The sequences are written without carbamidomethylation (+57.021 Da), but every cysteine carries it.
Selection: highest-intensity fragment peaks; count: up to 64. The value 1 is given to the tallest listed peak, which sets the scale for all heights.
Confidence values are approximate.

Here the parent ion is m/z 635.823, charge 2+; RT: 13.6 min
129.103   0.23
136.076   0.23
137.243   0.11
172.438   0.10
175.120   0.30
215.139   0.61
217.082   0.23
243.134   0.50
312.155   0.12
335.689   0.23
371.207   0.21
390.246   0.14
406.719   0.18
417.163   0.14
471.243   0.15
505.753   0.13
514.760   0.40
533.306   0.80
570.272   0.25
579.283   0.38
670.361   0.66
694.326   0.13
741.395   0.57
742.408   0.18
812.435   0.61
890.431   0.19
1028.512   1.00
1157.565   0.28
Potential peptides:
#1 IESEAAHGTVTR | medium, 75%
#2 LESEAAHGTVTR | very low, 20%
Mass alone cannot separate the I and L versions.
Measured neutral mass: 1269.631 Da
Fragment matches (top candidate): y1 at 175.12 | y5 at 533.31 | y6 at 670.36 | y6^2 at 335.69 | y7 at 741.40 | y7^2 at 371.21 | y8 at 812.44 | y8^2 at 406.72 | y9^2 at 471.24 | y10 at 1028.51 | y10^2 at 514.76 | y11 at 1157.57 | y11^2 at 579.28 | b2 at 243.13 | y10-H2O^2 at 505.75 | y11-H2O^2 at 570.27 | b3-H2O at 312.16 | a2 at 215.14 | ES internal at 217.08 | ESEA internal at 417.16

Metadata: Enzyme used for proteolysis: trypsin. Acquisition instrument: Q Exactive HF.